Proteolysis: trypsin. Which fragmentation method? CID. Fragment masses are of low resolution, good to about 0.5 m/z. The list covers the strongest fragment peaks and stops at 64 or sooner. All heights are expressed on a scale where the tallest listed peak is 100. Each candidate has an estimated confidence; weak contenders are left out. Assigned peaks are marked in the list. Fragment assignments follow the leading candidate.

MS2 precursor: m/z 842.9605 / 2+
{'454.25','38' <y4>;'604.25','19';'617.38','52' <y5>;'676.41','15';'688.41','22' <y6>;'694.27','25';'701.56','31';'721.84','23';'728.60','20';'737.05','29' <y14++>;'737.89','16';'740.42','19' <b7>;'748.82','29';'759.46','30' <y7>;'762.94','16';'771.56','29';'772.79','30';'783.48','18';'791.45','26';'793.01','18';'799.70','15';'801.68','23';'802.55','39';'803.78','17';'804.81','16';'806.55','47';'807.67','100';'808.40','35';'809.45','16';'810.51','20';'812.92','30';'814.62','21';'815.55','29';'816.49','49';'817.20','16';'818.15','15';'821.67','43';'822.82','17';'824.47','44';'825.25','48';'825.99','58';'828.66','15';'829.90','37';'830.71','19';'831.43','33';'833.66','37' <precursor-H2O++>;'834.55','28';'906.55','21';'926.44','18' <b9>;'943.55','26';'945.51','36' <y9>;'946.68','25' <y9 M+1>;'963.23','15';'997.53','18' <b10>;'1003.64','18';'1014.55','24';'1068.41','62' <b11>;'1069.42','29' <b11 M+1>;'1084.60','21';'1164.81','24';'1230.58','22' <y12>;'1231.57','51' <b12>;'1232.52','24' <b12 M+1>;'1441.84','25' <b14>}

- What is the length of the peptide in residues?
  A total of 16 residues.

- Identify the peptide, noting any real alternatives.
  VIELGEVDAAAYPLPK (very high)

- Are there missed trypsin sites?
  Zero.

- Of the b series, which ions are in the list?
  b7, b9, b10, b11, b12 and b14.

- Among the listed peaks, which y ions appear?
  y4, y5, y6, y7, y9, y12 and y14.

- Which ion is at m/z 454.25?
  What appears at m/z 454.25 is y4, namely the last 4 residues (PLPK), charge 1+.